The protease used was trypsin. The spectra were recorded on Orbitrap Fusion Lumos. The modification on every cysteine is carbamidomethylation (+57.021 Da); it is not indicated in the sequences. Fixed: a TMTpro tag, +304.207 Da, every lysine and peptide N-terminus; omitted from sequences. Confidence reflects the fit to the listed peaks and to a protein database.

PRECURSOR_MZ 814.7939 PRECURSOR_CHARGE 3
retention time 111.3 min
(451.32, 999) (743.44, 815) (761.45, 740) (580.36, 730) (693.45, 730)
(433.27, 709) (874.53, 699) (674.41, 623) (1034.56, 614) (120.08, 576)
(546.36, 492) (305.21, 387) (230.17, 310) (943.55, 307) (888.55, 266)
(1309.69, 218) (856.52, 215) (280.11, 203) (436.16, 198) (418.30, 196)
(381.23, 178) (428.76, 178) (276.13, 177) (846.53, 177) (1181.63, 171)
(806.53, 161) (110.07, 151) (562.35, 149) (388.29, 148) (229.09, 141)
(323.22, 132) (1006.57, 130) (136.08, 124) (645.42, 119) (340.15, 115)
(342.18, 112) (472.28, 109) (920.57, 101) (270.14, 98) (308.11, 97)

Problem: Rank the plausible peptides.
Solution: QIQSLCFQVNNLLEK (very high)

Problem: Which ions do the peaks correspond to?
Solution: imm F 120.08; internal-NN 229.09; internal-FQ 276.13; internal-CF-CO 280.11; whole tag 305.21; internal-CF 308.11; internal-QVN 342.18; b(1) 433.27; internal-CFQ 436.16; y(1) 451.32; b(2) 546.36; y(2)-H2O 562.35; y(2) 580.36; b(3) 674.41; y(3) 693.45; b(4)-H2O 743.44; b(4) 761.45; y(4) 806.53; a(5) 846.53; b(5)-H2O 856.52; b(5) 874.53; y(5) 920.57; a(6) 1006.57; b(6) 1034.56; b(7) 1181.63; b(8) 1309.69